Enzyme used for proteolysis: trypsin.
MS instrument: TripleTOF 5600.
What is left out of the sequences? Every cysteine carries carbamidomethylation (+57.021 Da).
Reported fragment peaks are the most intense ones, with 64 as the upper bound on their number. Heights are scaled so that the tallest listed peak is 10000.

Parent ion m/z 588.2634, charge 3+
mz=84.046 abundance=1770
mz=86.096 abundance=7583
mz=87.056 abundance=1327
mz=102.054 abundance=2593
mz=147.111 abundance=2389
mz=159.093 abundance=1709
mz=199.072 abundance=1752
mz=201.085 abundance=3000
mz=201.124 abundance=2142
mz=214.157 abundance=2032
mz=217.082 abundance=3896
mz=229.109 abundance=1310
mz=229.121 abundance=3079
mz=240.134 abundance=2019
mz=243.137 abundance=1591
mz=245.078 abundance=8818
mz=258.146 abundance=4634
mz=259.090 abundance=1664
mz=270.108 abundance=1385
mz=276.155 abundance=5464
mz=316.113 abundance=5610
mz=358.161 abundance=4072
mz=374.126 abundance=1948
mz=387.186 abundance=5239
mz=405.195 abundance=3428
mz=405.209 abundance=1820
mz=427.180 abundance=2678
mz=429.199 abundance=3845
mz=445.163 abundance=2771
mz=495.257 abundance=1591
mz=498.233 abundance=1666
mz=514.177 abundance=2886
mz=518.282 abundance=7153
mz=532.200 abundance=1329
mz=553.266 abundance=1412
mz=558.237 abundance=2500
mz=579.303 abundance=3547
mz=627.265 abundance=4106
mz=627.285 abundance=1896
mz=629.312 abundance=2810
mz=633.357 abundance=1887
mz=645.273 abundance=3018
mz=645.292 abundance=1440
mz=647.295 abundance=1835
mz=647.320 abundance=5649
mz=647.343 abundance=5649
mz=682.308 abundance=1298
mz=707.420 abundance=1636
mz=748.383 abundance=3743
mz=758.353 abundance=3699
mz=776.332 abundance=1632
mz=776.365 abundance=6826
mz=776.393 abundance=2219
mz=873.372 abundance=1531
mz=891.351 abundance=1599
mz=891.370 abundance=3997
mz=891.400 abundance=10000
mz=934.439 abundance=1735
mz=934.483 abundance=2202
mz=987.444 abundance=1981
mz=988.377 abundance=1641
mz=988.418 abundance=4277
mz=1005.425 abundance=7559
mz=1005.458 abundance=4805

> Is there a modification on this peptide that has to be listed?
No.

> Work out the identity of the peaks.
| m/z | ion |
|---|---|
| 891.40 | y7+ |
| 245.08 | internal-DE |
| 86.10 | L/I immonium |
| 1005.43 | y8+ |
| 518.28 | y4+ |
| 776.37 | y6+ |
| 647.32 | y5+ |
| 316.11 | internal-DEA |
| 276.16 | y2+ |
| 387.19 | y3-H2O+ |
| 258.15 | y2-H2O+ |
| 988.42 | y8-NH3+ |
| 627.27 | b6-H2O+ |
| 358.16 | b3+ |
| 217.08 | internal-ES |
| 429.20 | b4+ |
| 758.35 | b7+ |
| 405.20 | y3+ |
| 229.12 | b2+ |
| 645.27 | b6+ |
| 201.09 | internal-EA |
| 629.31 | y5-H2O+ |
| 102.05 | E immonium |
| 558.24 | b5+ |
| 147.11 | y1+ |
| 201.12 | a2+ |
| 987.44 | b9+ |
| 199.07 | internal-ES-H2O |
| 259.09 | internal-EE |
| 873.37 | y7-H2O+ |
| 87.06 | N immonium |

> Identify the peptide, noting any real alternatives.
{"IDEAESLNDEELEEK": "99%"}

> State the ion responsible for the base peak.
You are looking at y7+ at m/z 891.400, which corresponds to the last 7 residues (DEELEEK), charge 1+.

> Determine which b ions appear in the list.
b2, b3, b4, b5, b6, b7 and b9.

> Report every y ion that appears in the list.
y1, y2, y3, y4, y5, y6, y7 and y8.